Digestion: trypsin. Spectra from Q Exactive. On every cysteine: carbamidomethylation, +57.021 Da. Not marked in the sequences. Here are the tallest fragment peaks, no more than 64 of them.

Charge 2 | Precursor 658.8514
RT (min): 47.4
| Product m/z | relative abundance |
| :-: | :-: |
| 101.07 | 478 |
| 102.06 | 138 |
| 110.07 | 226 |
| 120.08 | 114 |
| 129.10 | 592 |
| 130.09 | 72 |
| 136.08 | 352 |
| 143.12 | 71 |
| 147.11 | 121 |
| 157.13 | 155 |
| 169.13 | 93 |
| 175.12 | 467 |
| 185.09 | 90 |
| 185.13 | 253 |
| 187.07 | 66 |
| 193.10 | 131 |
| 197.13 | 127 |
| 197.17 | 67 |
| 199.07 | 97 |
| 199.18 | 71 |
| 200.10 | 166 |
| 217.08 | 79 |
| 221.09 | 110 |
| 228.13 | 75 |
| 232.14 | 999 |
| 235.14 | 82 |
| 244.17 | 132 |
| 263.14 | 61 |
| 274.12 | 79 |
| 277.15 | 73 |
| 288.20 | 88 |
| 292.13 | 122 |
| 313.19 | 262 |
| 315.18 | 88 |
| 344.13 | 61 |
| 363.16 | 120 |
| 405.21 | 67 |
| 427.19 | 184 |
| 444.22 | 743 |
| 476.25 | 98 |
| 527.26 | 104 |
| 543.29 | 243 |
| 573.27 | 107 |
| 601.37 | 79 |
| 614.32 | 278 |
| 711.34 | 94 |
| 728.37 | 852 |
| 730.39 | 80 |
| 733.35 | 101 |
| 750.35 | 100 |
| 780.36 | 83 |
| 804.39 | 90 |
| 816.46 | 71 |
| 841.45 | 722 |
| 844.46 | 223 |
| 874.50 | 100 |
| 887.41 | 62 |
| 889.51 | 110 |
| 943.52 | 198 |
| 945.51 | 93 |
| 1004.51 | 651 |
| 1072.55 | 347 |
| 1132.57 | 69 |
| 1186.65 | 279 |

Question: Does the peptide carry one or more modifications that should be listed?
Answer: No.

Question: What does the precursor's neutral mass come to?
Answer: 1315.688 Da, i.e. (m/z − 1.00728) × 2.

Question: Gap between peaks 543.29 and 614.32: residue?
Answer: For a gap of 71.03, the match is alanine (A), with residue mass 71.04.

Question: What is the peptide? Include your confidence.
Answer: LAQYLNAVPDGR
Confidence: very high
Not ruled out: none close

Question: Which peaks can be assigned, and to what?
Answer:
101.07	immonium Q
136.08	immonium Y
157.13	a2
169.13	VP-CO internal
175.12	y1
185.13	b2
197.13	VP internal
200.10	AQ internal
228.13	LN internal
232.14	y2
277.15	YL internal
292.13	QY internal
313.19	b3
363.16	AQY internal
405.21	QYL internal
427.19	y4-NH3
444.22	y4
476.25	b4
543.29	y5
614.32	y6
711.34	y7-NH3
728.37	y7
841.45	y8
1004.51	y9
1132.57	y10

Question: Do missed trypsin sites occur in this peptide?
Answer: Count: 0.

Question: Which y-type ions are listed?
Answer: y1, y2, y4, y5, y6, y7, y8, y9 and y10.

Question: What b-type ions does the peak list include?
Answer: b2, b3 and b4.